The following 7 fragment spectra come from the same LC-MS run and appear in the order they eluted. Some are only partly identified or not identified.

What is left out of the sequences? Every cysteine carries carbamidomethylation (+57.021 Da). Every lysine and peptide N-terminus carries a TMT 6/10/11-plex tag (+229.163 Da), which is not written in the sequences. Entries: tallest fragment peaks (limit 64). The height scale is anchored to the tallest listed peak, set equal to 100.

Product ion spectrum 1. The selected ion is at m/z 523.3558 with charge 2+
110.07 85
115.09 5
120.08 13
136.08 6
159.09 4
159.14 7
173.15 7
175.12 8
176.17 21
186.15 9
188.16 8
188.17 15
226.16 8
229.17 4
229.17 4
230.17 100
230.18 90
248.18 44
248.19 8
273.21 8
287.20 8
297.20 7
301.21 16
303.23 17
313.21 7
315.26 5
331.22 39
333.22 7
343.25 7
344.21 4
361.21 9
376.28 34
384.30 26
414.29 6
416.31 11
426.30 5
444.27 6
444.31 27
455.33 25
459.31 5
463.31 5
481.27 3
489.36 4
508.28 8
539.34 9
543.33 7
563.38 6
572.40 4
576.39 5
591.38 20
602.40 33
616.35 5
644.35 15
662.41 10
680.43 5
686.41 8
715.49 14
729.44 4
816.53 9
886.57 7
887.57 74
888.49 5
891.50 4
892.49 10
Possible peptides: unassigned

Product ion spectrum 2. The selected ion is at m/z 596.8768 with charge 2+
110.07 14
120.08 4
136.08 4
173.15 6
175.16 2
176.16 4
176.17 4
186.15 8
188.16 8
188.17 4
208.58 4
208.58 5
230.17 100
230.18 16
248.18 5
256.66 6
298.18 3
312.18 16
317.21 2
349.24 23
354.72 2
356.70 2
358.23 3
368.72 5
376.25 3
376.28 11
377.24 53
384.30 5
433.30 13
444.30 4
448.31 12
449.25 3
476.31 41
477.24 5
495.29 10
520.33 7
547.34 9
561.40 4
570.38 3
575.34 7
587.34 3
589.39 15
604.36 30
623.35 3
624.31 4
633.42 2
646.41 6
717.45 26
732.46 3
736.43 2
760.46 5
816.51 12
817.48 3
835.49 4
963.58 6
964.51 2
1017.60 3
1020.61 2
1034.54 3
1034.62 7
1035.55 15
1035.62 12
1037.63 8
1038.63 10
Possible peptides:
1. FVIGNGK [good]
Calculated mass: 1191.7381 Da; Protein match: Sterol-4-alpha-carboxylate 3-dehydrogenase, decarboxylating (NSDHL, Q15738); Residues the ladder does not order: none
Assignments:
110.07 14 unknown
120.08 4 immonium F
136.08 4 unknown
173.15 6 unknown
175.16 2 unknown
176.16 4 unknown
176.17 4 unknown
186.15 8 unknown
188.16 8 unknown
188.17 4 unknown
208.58 4 unknown
208.58 5 unknown
230.17 100 intact tag
230.18 16 unknown
248.18 5 unknown
256.66 6 unknown
298.18 3 unknown
312.18 16 unknown
317.21 2 unknown
349.24 23 a1
354.72 2 unknown
356.70 2 unknown
358.23 3 unknown
368.72 5 unknown
376.25 3 unknown
376.28 11 y1
377.24 53 b1
384.30 5 unknown
433.30 13 y2
444.30 4 unknown
448.31 12 a2
449.25 3 unknown
476.31 41 b2
477.24 5 unknown
495.29 10 unknown
520.33 7 unknown
547.34 9 y3
561.40 4 a3
570.38 3 unknown
575.34 7 unknown
587.34 3 y4-NH3
589.39 15 b3
604.36 30 y4
623.35 3 unknown
624.31 4 unknown
633.42 2 unknown
646.41 6 b4
717.45 26 y5
732.46 3 a5
736.43 2 unknown
760.46 5 b5
816.51 12 y6
817.48 3 b6
835.49 4 unknown
963.58 6 unknown
964.51 2 unknown
1017.60 3 unknown
1020.61 2 unknown
1034.54 3 unknown
1034.62 7 unknown
1035.55 15 unknown
1035.62 12 unknown
1037.63 8 unknown
1038.63 10 unknown
Another precursor seems to contribute: QHQLYVGVLGSK, charge 3, m/z 596.36; its peaks: 495.29 b2, 520.33 y3, 623.35 b3, 633.42 y4, 736.43 b4

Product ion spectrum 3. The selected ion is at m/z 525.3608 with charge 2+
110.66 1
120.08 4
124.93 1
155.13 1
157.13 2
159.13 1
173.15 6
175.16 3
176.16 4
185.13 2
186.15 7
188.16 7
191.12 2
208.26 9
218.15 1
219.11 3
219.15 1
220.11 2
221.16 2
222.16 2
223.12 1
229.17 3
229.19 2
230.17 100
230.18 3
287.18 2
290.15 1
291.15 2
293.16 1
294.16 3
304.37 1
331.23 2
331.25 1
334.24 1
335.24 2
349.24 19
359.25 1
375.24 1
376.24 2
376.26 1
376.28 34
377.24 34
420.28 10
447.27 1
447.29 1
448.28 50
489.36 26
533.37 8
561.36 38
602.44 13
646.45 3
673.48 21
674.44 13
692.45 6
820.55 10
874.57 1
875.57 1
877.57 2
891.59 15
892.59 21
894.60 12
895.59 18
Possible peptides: unknown

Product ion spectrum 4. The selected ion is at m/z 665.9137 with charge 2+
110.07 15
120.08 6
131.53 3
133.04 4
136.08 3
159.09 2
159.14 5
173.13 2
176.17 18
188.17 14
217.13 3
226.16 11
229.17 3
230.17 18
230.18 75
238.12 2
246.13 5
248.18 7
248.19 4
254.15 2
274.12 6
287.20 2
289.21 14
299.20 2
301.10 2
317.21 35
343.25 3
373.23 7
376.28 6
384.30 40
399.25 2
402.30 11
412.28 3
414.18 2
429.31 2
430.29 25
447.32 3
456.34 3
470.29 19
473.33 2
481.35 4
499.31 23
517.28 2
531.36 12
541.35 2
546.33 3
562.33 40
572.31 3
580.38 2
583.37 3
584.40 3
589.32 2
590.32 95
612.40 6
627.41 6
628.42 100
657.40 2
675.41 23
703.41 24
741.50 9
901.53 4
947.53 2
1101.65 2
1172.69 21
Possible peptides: unknown

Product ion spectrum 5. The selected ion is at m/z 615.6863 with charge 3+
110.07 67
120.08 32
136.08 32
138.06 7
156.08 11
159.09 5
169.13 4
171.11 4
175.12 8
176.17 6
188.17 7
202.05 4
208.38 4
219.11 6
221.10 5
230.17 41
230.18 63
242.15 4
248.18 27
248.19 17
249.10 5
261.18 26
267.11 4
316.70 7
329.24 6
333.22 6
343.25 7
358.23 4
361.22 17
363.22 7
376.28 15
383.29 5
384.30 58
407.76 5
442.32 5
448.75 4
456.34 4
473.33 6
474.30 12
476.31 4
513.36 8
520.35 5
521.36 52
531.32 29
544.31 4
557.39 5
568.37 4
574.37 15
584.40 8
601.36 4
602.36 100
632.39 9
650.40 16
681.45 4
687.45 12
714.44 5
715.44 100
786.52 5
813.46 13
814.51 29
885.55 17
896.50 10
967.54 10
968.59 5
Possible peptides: no confident match

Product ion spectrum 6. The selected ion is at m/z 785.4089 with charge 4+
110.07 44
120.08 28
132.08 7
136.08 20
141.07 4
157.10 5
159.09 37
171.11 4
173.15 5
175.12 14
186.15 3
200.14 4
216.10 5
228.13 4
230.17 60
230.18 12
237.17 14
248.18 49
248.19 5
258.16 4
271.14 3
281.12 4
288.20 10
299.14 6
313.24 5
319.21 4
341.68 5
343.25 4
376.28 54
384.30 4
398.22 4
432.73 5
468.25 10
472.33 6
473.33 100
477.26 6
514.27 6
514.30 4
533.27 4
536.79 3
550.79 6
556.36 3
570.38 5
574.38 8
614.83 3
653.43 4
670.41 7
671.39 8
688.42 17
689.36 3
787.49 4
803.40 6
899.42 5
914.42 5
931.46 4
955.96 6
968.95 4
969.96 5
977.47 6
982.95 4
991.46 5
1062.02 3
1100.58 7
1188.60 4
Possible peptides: no reliable match

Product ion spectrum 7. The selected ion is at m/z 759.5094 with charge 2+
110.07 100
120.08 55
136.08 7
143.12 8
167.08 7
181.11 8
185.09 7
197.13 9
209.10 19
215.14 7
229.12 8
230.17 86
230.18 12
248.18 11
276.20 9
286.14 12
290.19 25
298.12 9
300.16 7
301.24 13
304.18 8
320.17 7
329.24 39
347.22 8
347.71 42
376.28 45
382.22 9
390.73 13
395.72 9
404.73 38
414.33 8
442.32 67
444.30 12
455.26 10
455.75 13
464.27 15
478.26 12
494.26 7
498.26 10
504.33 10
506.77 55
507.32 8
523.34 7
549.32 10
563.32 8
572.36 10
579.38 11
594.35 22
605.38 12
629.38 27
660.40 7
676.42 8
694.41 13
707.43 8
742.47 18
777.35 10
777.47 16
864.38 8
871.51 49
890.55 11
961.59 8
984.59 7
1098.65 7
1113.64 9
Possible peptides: none found

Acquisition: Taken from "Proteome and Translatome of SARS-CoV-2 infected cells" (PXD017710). The sample analysed here came from Homo sapiens. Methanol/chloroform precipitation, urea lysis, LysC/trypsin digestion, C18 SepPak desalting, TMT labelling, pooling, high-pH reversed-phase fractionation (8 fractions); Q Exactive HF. Experimental condition: run type: fraction series; material: cells; fraction: 8. The protease here was trypsin. Fragmentation: HCD; instrument: Q Exactive HF.